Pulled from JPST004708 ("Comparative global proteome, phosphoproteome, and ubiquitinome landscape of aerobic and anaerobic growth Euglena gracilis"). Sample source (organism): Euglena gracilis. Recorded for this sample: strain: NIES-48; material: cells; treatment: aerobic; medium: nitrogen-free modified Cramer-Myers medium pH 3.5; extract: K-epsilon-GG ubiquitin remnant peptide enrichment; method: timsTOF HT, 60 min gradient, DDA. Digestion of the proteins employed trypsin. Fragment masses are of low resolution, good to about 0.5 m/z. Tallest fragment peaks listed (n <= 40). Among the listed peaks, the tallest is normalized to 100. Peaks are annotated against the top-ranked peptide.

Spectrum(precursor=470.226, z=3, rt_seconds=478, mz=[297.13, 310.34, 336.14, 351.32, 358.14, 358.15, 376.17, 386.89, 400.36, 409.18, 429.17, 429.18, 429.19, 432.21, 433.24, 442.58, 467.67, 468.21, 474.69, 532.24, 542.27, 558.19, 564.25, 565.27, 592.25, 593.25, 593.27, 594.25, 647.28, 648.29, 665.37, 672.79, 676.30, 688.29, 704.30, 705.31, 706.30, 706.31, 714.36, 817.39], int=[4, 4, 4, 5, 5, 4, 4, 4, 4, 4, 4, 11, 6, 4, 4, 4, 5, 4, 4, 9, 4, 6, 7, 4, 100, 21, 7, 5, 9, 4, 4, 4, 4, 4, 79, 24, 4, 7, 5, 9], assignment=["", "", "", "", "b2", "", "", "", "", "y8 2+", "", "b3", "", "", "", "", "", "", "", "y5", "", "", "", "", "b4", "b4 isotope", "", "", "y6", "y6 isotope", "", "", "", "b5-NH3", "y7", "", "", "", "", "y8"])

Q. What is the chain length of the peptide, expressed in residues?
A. Number of residues: 12.

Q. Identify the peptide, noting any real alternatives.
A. K(gg)DAYIGDDAQAK (confidence 0.99)

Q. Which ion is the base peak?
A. At m/z 592.25 the ion is b4, which denotes the first 4 residues (KDAY), charge 1+.

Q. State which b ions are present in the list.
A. b2, b3 and b4.

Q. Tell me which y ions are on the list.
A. y5, y6, y7 and y8.

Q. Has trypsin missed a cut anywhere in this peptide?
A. Zero.